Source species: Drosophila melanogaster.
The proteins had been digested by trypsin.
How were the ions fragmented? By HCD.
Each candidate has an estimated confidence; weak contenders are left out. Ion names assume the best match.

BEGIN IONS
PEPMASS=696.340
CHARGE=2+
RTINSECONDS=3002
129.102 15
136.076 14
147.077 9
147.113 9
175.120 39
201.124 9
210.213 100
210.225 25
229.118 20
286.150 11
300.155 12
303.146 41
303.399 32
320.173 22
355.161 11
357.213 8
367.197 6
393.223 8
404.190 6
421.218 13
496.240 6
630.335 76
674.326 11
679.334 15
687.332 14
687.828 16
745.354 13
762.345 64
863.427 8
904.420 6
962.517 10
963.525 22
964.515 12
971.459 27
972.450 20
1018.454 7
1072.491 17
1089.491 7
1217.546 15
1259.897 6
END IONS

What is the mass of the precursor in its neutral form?
1390.665 Da, found by subtracting 1.00728 from the m/z and multiplying the difference by 2.

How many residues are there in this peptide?
12 residues.

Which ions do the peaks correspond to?
- 136.076: imm. Y
- 175.120: y1
- 286.150: y2-NH3
- 303.146: b2-NH3
- 320.173: b2
- 393.223: a3
- 404.190: b3-NH3
- 421.218: b3
- 630.335: y6
- 687.332: precursor-H2O++
- 687.828: precursor-NH3++
- 745.354: y7
- 762.345: b6
- 904.420: b8
- 971.459: y9
- 1018.454: b9
- 1072.491: y10
- 1089.491: b10
- 1217.546: b11

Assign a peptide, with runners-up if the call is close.
* YRTPEDAANAQR [high]

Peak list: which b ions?
b2, b3, b6, b8, b9, b10 and b11.

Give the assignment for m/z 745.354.
m/z 745.354: y7, the last 7 residues (DAANAQR), charge 1+.

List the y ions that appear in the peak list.
y1, y6, y7, y9 and y10.

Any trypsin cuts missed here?
Yes, 1; the enzyme did not cut after R2.